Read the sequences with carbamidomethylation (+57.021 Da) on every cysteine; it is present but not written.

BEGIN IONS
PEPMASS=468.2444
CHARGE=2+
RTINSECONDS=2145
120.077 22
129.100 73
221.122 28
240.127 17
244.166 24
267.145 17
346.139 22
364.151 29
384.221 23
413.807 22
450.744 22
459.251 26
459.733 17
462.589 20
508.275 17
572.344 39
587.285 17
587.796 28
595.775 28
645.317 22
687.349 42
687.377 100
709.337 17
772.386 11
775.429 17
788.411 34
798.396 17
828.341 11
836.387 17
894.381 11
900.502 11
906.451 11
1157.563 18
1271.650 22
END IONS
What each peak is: 244.17 y2, 459.25 y4, 572.34 y5, 687.38 y6, 788.41 y7, 364.15 b3, 221.12 y4-H2O²⁺, 346.14 b3-H2O, 459.73 precursor-NH3²⁺
Plausible peptides:
1. FTDISQPK, 99%
Calculated mass: 934.4760 Da
Intensity explained: 37%
Cleavages seen: 5 of 7
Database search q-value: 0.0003
Protein: Glucosamine-fructose-6-phosphate aminotransferase (D915_007336, A0A4E0RW92)
Measured neutral mass: 934.474 Da
Order not shown by the fragments: S5-Q6, P7-K8

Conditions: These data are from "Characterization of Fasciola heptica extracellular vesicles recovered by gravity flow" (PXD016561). organism=Fasciola hepatica. Conditions of this sample: material: extracellular vesicles from excretory-secretory products; time: adult stage, 5 h culture; extract: gravity flow dialysis isolation. The proteins had been digested by trypsin.